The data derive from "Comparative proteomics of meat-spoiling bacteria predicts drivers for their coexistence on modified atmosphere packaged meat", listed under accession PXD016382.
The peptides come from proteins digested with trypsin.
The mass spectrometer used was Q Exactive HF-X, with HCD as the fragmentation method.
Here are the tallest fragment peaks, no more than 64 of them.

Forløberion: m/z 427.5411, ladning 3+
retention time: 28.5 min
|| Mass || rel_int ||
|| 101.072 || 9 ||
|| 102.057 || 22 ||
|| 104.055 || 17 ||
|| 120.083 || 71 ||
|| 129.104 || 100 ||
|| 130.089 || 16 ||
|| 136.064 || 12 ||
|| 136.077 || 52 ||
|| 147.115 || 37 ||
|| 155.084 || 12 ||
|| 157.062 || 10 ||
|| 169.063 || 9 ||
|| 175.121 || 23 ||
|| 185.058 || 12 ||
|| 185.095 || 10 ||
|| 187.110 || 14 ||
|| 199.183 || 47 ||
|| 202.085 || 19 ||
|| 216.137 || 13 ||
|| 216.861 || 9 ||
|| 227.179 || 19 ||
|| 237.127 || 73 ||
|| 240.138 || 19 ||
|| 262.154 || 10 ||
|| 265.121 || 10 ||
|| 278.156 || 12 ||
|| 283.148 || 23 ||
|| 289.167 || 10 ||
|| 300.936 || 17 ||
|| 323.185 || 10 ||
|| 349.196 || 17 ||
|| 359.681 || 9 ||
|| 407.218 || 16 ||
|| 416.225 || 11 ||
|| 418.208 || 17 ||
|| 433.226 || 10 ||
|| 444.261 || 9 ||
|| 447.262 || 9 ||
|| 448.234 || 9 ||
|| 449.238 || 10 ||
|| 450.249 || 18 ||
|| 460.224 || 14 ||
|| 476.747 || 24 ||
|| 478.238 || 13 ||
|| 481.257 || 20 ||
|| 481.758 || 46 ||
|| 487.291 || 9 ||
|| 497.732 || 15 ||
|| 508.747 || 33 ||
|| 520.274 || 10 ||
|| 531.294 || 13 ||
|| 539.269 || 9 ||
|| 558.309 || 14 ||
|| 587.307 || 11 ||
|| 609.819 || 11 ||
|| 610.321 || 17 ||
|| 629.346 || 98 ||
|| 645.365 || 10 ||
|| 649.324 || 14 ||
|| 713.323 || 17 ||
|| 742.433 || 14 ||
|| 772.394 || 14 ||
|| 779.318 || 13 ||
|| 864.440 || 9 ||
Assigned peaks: 175.121 (y1+); 450.249 (y4+); 587.307 (y5+); 772.394 (y7+); 460.224 (y8++); 508.747 (y9++); 265.121 (b2+); 433.226 (y4-NH3+); 476.747 (y9-CH4SO++); 237.127 (a2+); 101.072 (immonium Q); 104.055 (immonium M); 120.083 (immonium F); 136.077 (immonium Y)
Matches:
1. TYPM[Oxidation]GQHGFAR (prob. 75%)
2. EGVSKDDAEAMK as its M+1 isotope (prob. 10%)
Neutral mass: 1279.601 Da